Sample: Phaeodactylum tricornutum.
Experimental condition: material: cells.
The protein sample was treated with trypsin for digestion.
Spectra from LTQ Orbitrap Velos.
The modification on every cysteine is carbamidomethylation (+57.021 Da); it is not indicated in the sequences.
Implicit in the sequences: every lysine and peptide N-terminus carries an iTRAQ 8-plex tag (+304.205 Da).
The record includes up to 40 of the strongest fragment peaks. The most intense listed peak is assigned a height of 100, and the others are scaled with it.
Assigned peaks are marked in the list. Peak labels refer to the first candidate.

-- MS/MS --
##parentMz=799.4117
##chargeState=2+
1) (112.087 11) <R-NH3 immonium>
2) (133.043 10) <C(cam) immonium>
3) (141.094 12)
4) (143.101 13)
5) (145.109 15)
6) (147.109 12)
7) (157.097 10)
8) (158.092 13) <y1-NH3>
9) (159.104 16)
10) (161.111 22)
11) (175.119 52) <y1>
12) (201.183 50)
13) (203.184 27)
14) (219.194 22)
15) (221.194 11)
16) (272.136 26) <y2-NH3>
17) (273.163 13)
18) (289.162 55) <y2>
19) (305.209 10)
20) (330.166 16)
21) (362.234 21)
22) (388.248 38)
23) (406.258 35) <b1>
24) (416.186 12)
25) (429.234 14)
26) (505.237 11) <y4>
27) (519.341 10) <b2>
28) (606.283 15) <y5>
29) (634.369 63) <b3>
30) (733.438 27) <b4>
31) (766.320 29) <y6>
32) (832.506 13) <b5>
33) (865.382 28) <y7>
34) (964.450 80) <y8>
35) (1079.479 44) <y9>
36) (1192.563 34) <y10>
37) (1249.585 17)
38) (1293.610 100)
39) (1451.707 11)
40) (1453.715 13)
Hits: {"TIDVVCTSENR": "99%"}
Mods: only the fixed ones | Formula: C58[13C]7H112N19[15N]O24S | Calculated mass: 1596.8084 Da | Precursor error: +0.3 ppm | Backbone bonds with an ion: 9 of 10 | From protein: Ribosomal eL28/Mak16 domain-containing protein (PTTT1_LOCUS44588, A0A8J9SD54) | Residues whose order the peaks leave open: S8-E9